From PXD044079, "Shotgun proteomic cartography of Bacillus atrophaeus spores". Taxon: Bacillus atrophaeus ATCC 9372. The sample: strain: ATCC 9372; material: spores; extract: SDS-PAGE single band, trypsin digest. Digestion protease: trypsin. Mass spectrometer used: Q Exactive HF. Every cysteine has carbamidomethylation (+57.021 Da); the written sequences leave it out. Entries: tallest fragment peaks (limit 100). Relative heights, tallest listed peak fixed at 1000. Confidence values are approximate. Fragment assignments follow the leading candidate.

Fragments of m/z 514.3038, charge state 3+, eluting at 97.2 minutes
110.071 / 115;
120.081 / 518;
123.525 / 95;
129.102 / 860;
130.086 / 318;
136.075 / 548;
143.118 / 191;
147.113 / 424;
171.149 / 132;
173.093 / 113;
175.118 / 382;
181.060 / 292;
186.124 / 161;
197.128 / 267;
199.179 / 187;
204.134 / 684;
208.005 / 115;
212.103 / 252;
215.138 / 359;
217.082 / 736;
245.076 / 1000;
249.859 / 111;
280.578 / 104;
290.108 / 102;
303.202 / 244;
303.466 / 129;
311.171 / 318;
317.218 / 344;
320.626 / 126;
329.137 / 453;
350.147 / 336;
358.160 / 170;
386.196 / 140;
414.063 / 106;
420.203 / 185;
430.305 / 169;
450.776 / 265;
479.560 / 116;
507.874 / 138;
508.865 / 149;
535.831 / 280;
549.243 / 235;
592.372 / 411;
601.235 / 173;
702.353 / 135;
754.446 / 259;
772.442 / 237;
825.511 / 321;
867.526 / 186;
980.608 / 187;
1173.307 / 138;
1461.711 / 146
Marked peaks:
147.113  y1
204.134  y2
317.218  y3
430.305  y4
450.776  y8^2
535.831  y10^2
592.372  y11^2
245.076  b2
358.160  b3
129.102  y1-18
130.086  y1-17
186.124  y2-18
754.446  y7-18
217.082  a2
Proposed peptide: DELLGLKENVIIGK
Estimated confidence: 99%
Matched intensity: 43% | Bond coverage: 8 of 13 | Stretches of unproven order: D1-E2, G5-L6, K7-V10